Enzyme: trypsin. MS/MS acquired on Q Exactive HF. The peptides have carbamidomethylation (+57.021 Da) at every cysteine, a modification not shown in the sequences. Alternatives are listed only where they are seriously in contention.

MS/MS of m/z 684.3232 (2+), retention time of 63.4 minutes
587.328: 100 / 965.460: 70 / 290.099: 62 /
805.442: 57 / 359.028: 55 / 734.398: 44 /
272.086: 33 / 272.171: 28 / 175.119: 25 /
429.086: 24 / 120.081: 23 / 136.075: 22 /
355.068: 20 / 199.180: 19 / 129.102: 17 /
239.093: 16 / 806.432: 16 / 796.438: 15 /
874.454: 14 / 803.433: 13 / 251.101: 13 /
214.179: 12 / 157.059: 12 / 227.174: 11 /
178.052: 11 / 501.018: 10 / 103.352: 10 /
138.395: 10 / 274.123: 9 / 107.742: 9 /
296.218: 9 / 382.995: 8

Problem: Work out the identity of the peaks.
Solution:
* 175.119 = y1
* 272.171 = y2
* 587.328 = y5
* 734.398 = y6
* 805.442 = y7
* 965.460 = y8
* 290.099 = b3
* 157.059 = b2-H2O
* 272.086 = b3-H2O
* 274.123 = int. LC
* 120.081 = imm(F)

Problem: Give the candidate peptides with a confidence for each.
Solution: SSDLCAFPAFPR
Estimated confidence: near certain, 99%
Competing matches: n/a

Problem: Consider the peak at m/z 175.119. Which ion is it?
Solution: The peak at m/z 175.119 belongs to y1, i.e. the last residue (R), charge 1+.